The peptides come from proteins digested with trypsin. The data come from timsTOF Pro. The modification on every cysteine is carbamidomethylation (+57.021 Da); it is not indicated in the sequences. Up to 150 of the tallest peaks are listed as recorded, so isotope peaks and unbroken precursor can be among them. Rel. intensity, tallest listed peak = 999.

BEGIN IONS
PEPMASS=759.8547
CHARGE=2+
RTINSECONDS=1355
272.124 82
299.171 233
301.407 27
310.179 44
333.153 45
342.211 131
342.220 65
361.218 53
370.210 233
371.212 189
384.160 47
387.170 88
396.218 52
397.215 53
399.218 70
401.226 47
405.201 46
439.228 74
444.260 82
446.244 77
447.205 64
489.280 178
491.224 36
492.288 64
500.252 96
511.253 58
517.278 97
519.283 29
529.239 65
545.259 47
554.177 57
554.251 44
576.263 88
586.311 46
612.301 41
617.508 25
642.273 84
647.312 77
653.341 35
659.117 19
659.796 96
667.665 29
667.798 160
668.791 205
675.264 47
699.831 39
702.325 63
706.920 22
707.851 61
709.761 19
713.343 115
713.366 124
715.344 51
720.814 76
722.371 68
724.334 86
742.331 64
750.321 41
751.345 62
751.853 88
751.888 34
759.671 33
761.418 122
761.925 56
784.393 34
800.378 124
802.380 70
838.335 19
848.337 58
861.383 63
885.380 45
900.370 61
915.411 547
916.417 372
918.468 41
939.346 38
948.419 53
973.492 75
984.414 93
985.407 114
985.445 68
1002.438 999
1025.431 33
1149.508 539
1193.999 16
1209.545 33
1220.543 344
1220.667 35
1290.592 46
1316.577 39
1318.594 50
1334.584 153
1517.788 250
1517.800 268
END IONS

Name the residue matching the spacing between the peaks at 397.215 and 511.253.
It works out to 114.038, which fits asparagine (N) (residue mass 114.043).

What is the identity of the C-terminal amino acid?
It is lysine (K).

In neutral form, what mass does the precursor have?
Applying (m/z − 1.00728) × 2 yields 1517.695 Da.

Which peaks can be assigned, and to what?
310.18: y2 +YK; 397.22: y3 +S; 511.25: y4 +N; 612.30: y5 +T; 713.34: y6 +T; 800.38: y7 +S; 915.41: y8 +N(deam); 1002.44: y9 +S; 1149.51: y10 +F; 1220.54: y11 +A; 1334.58: y12 +N; 667.80: y12++; 724.33: y13++ +I; 299.17: b3 +AIN; 370.21: b4 +A; 517.28: b5 +F; 1209.55: b12; 984.41: y9-H2O; 985.41: y9-NH3; 1316.58: y12-H2O; 715.34: y13-H2O++; 500.25: b5-NH3; 342.21: a4; 489.28: a5; 751.35: precursor-NH3++; 751.85: precursor-NH3++ isotope; 916.42: y8 isotope

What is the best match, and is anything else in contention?
AINAFSN(deam)STTNSYK [near certain, 99%]

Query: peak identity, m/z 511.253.
m/z 511.253: y4, the last 4 residues (NSYK), charge 1+.

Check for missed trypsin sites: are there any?
Count: 0.

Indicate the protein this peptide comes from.
Glutamine synthetase (glnA, A0A0H3C9D7), residues 308 to 321.

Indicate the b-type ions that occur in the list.
b3, b4, b5 and b12.